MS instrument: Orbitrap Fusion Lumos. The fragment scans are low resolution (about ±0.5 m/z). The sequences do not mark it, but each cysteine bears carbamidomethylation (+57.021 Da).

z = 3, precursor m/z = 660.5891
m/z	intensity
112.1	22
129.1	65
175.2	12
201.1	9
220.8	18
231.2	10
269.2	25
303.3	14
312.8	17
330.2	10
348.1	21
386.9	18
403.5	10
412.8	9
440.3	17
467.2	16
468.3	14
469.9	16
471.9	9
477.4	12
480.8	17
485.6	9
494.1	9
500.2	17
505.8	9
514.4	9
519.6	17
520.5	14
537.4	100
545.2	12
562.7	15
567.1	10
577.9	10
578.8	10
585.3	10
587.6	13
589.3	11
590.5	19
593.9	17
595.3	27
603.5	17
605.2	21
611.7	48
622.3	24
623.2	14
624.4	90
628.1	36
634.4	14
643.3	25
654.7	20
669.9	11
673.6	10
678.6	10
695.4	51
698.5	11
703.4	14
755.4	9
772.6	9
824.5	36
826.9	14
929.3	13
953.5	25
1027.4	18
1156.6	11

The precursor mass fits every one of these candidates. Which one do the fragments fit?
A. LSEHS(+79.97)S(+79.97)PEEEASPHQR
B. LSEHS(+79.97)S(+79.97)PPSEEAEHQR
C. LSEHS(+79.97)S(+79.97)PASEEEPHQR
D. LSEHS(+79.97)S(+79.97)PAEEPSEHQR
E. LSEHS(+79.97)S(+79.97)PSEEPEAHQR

A, that is, LSEHS(+79.97)S(+79.97)PEEEASPHQR. Matches among the b and y ions: 26 for A, 10 for B, 14 for C, 12 for D and 11 for E.

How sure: 98%
Fragment assignments: 537.4 [y4]; 624.4 [y5]; 695.4 [y6]; 628.1 [prec-H3PO4^3]; 824.5 [y7]; 953.5 [y8]; 643.3 [b10^2]; 654.7 [prec-H2O^3]; 590.5 [y10^2]; 1027.4 [b8]; 220.8 [y3^2]; 440.3 [y3]; 467.2 [b4]; 634.4 [b10-H2O^2 or b5]; 303.3 [y2]; 175.2 [y1]; 477.4 [y8^2]; 1156.6 [b9]; 669.9 [b11-H2O^2]; 330.2 [b3]; 578.8 [b9^2]; 673.6 [b12-H3PO4^2 or y11^2]; 514.4 [b8^2]; 412.8 [y7^2]; 201.1 [b2]